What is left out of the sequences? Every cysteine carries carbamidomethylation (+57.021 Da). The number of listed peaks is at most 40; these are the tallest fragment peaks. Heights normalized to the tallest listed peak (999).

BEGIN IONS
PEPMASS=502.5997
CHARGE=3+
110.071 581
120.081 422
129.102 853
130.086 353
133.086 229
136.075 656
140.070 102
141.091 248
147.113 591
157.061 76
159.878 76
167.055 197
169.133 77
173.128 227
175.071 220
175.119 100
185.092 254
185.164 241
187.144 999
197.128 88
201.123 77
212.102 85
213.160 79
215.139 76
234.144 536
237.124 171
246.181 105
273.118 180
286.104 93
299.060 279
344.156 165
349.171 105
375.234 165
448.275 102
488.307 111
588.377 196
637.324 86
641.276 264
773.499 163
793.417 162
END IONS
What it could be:
* SGQAPVLVIYEDSK | probable, 90%
Modifications: none; Chemical formula: C67H108N16O23; Theoretical neutral mass: 1504.7773 Da; Mass error: -0.0 ppm; Explained intensity: 38%; Backbone bonds with an ion: 6 of 13; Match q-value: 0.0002; Protein's organism: Homo sapiens; Observed mass: 1504.777 Da; Order taken from the database: S1-Q3, P5-I9, Y10-E11
Annotated peaks: {"129.102": "y1-H2O", "136.075": "immonium Y", "147.113": "y1", "234.144": "y2", "130.086": "y1-NH3", "641.276": "y5", "273.118": "b3", "344.156": "b4", "349.171": "y3"}

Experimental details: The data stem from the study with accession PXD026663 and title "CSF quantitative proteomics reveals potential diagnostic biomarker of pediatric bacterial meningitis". Species: Homo sapiens. Sample conditions: material: cerebrospinal fluid. Digested with trypsin. Spectra from Q Exactive. Note that fragments of known charge are reported as if singly charged.